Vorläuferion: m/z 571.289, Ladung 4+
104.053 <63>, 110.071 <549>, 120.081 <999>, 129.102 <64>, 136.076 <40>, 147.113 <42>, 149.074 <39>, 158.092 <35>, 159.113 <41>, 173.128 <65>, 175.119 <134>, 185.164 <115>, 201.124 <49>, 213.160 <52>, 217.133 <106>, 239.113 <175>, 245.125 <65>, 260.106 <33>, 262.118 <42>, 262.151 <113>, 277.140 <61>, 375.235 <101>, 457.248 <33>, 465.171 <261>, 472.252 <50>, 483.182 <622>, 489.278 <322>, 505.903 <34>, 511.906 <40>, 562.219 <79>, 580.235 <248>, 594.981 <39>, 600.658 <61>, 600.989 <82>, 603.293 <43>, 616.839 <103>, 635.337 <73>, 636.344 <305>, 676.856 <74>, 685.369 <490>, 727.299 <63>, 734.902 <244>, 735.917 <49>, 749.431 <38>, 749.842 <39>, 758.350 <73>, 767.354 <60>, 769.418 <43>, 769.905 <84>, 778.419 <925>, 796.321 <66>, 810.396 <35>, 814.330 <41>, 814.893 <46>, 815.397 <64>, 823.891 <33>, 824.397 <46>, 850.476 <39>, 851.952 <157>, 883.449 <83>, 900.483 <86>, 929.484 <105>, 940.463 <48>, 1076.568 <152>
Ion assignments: y1 +R (175.119), y2 +S (262.151), y3 +I (375.235), y4 +N (489.278), y5 +F (636.344), y6 +L (749.431), y7 +T (850.476), y9 +PE (1076.568), y10^2 +R (616.839), y11^2 +H (685.369), y11^3 (457.248), y12^2 +V (734.902), y13^2 +S (778.419), y14^2 +F (851.952), y15^2 +P (900.483), y15^3 (600.658), b2 +HT (239.113), b4 +ED (483.182), b5 +P (580.235), b6 +F (727.299), b7 +S (814.330), b13^2 (767.354), b13^3 (511.906), b14^2 +L (823.891), y1-NH3 (158.092), y2-NH3 (245.125), y4-NH3 (472.252), y11-NH3^2 (676.856), y13-H2O^2 (769.418), y13-NH3^2 (769.905), b4-H2O (465.171), b5-H2O (562.219), b7-H2O (796.321), b13-H2O^2 (758.350), b14-H2O^2 (814.893), IS-CO internal (173.128), IS internal (201.124), FN internal (262.118), imm(H) (110.071), imm(F) (120.081), y15^3+i (600.989), b14-H2O^2+i (815.397), b14^2+i (824.397)
Candidate: HTEDPFSVHRPETLFNISR
ID confidence: 0.99
Other contenders: none close
Molecular formula: C101H152N30O31 | Monoisotopic mass: 2281.1240 Da | Explained intensity: 86% | From protein: Intraflagellar transport protein 122 homolog (IFT122, Q9HBG6) | Location: 961-979 | Taxon: Homo sapiens | Precursor neutral mass: 2281.127 Da | Stretches of unproven order: H1-T2, E3-D4, P11-E12

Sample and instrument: The sample was sourced from Homo sapiens. Experimental condition: material: ejaculated spermatozoa. Proteins were digested with trypsin. Which fragmentation method? HCD.